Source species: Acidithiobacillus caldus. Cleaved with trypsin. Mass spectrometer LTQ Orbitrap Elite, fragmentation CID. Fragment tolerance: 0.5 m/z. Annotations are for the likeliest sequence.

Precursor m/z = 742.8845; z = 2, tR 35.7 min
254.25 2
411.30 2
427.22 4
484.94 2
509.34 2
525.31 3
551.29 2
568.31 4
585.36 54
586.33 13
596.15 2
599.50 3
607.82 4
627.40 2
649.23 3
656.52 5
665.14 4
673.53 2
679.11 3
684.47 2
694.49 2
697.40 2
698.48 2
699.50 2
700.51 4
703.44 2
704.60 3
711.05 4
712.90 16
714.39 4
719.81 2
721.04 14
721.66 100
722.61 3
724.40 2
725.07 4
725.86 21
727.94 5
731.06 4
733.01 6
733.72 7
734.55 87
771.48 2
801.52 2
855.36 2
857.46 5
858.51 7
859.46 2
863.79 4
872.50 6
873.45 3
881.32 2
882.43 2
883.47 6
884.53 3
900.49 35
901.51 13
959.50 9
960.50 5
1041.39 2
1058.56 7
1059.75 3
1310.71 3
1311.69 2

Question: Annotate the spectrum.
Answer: 585.36 = y6; 714.39 = y7; 858.51 = y9; 959.50 = y10; 1058.56 = y11; 607.82 = y12++; 427.22 = b3; 627.40 = b5; 771.48 = b7; 900.49 = b8; 568.31 = y6-NH3; 509.34 = b4-NH3; 883.47 = b8-NH3; 656.52 = a6; 872.50 = a8; 586.33 = y6 M+1; 859.46 = y9 M+1; 884.53 = b8-NH3 M+1; 901.51 = b8 M+1; 960.50 = y10 M+1; 1059.75 = y11 M+1

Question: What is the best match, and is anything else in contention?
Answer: [Carbamyl]-INRVTGSEPGANAR
Chance of being right: 0.85
Runners-up: none found

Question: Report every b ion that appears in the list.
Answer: b3, b5, b7 and b8.